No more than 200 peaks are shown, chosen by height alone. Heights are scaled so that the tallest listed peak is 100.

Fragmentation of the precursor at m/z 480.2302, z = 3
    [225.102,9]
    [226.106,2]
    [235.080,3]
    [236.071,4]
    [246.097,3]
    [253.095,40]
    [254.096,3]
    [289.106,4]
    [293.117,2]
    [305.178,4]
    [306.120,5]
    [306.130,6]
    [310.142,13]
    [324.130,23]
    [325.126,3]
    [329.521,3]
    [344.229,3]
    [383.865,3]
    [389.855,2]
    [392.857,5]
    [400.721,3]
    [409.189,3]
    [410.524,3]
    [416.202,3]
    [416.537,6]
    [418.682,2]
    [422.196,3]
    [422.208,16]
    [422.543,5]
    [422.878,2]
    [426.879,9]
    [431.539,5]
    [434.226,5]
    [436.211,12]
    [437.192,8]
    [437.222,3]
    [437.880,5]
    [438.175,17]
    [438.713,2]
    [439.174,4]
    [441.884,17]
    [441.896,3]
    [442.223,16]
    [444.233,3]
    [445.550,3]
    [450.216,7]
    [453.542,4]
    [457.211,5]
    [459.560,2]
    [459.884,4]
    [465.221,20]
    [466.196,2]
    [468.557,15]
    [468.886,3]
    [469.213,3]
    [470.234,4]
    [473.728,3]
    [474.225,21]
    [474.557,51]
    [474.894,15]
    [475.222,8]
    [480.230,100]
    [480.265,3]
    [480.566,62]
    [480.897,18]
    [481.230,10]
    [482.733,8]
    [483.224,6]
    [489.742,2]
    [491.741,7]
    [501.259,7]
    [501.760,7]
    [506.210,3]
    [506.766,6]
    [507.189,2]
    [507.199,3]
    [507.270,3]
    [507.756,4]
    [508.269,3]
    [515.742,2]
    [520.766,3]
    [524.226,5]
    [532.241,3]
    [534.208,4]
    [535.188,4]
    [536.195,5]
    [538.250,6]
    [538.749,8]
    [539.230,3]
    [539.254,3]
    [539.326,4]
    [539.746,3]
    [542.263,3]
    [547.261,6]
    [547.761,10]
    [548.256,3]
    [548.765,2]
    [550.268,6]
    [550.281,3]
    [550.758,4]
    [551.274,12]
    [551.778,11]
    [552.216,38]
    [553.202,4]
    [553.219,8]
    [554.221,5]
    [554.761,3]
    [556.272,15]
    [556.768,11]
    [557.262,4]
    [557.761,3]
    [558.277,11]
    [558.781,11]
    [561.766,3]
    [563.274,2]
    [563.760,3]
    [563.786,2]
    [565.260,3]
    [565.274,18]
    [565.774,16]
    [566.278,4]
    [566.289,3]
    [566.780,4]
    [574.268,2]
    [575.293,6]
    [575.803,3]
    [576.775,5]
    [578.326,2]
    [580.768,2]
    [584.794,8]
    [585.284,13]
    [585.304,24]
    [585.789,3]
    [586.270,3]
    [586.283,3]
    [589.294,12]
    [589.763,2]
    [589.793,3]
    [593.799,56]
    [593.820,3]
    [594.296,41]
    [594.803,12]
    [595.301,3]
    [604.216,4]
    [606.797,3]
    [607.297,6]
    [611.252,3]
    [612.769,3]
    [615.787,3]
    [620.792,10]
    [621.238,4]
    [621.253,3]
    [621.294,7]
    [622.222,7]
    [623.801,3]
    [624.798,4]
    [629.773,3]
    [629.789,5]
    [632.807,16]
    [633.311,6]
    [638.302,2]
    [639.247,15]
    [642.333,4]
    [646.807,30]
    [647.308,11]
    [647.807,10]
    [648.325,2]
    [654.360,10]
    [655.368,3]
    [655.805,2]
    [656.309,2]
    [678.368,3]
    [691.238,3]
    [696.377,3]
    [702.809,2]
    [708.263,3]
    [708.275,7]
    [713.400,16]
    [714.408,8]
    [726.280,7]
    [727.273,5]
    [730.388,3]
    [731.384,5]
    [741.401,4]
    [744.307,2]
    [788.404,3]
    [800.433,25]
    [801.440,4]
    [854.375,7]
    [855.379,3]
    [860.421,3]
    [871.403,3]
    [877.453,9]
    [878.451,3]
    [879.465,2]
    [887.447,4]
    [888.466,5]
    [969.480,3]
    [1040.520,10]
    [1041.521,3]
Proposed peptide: DHANNSSKKFYQ (prob. 99%)
Elemental formula: C62H91N19O21
Calculated monoisotopic mass: 1437.6637 Da
Precursor error: +3.5 ppm
Intensity explained: 61%
Backbone bonds with an ion: 11 of 11
Protein: Trifunctional enzyme subunit alpha, mitochondrial (Hadha, Q8BMS1)
Residues: 752-763
Protein's organism: Mus musculus
Measured neutral mass: 1437.669 Da
Order taken from the database: none
Marked peaks: y2 at 310.142; y3 at 457.211; y4 at 585.304; y5 at 713.400; y6 at 800.433; y6++ at 400.721; y7++ at 444.233; y8++ at 501.259; y9++ at 558.277; y10++ at 593.799; y11+++ at 441.884; b2 at 253.095; b3 at 324.130; b4 at 438.175; b5 at 552.216; b6 at 639.247; b7 at 726.280; b8 at 854.375; b9++ at 491.741; b10++ at 565.274; b11++ at 646.807; y2-NH3 at 293.117; y5-NH3 at 696.377; y10-H2O++ at 584.794; y10-NH3++ at 585.284; b2-H2O at 235.080; b3-H2O at 306.120; b5-H2O at 534.208; b5-NH3 at 535.188; b6-H2O at 621.238; b6-NH3 at 622.222; b7-H2O at 708.275; b8-H2O++ at 418.682; b9-H2O++ at 482.733; b9-NH3++ at 483.224; b10-H2O++ at 556.272; b11-NH3++ at 638.302; a2 at 225.102; a5 at 524.226; a6 at 611.252; parent-H2O+++ at 474.225; parent-NH3+++ at 474.557; parent+++ at 480.230; int SKK at 344.229; int HANN at 437.192; a2 M+1 at 226.106; b2 M+1 at 254.096; y11+++ M+1 at 442.223; parent-NH3+++ M+1 at 474.894; parent+++ M+1 at 480.566; parent+++ M+2 at 480.897; parent+++ M+3 at 481.230; y8++ M+1 at 501.760; b5 M+1 at 553.219; b5 M+2 at 554.221; y9++ M+1 at 558.781; b10++ M+1 at 565.774; b10++ M+2 at 566.278; b10++ M+3 at 566.780; y10-NH3++ M+1 at 585.789; y10++ M+1 at 594.296; y10++ M+2 at 594.803; y10++ M+3 at 595.301; b11++ M+1 at 647.308; b11++ M+2 at 647.807; y5 M+1 at 714.408; y6 M+1 at 801.440; b8 M+1 at 855.379

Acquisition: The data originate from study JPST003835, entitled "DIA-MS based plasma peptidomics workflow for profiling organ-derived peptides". Taxonomy: Mus musculus. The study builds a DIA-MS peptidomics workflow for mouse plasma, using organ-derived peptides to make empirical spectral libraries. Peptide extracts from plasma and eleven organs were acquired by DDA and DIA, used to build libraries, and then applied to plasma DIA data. Was there a digestion step? No, the peptides were measured without protease treatment. MS used: timsTOF HT.